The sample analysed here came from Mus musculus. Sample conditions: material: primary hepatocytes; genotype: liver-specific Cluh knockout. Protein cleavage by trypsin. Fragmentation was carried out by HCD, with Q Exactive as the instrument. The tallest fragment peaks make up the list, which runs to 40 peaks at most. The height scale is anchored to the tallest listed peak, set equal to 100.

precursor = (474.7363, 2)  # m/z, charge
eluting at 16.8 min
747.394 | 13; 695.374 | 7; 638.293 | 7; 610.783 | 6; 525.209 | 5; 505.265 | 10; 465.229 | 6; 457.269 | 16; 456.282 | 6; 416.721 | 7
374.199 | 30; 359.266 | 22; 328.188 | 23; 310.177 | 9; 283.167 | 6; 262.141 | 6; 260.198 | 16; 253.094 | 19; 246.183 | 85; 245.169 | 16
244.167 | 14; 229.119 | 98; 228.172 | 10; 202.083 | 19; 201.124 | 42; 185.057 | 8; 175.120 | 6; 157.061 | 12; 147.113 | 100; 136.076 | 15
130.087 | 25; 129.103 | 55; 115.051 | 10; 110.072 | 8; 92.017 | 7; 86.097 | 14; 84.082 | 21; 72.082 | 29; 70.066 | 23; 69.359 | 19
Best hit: SNPTESVSK - about even; or DHASNIYK via the M+1 peak - less likely
Measured neutral mass: 947.458 Da
Labelled peaks (best match):
- imm P, 70.066
- imm V, 72.082
- imm K-NH3, 84.082
- y1-H2O, 129.103
- y1-NH3, 130.087
- y1, 147.113
- b2-NH3, 185.057
- b2, 202.083
- y7^2+, 374.199
- y7, 747.394